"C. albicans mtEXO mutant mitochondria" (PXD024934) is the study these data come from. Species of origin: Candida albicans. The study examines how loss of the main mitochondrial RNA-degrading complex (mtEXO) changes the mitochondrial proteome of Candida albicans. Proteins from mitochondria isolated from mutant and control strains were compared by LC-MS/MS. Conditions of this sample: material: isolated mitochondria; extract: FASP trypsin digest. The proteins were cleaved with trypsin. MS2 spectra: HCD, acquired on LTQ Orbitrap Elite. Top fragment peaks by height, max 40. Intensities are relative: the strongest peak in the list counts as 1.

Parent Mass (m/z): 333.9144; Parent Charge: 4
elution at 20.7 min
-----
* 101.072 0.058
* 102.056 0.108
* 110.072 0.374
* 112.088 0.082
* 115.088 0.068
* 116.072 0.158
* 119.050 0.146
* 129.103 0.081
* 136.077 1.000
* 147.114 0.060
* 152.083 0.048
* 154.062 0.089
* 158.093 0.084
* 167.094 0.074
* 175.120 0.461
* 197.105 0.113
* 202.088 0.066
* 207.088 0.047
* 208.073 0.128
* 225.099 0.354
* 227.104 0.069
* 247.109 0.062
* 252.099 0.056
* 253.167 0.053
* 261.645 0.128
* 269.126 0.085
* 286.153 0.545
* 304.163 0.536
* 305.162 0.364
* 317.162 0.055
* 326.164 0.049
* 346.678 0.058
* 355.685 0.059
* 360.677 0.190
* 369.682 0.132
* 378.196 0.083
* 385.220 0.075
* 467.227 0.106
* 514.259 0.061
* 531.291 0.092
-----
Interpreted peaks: 175.120 -> y1 | 304.163 -> y2 | 467.227 -> y3 | 225.099 -> b2 | 305.162 -> b5++ | 369.682 -> b6++ | 158.093 -> y1-NH3 | 286.153 -> y2-H2O | 207.088 -> b2-H2O | 360.677 -> b6-H2O++ | 197.105 -> a2 | 385.220 -> internal LRD | 101.072 -> imm Q | 102.056 -> imm E | 110.072 -> imm H | 112.088 -> imm R-NH3 | 136.077 -> imm Y
Candidate peptides:
#1 SHLRDEQYER, probability 99%
PTMs: none
Elemental formula: C55H85N19O20
Calculated monoisotopic mass: 1331.6218 Da
Precursor mass error: +5.0 ppm
Backbone bonds with an ion: 6 of 9
Protein: Uncharacterized protein (NUO4, Q5A785)
Neutral mass: 1331.628 Da
Residues whose order the peaks leave open: S1-H2, L3-D5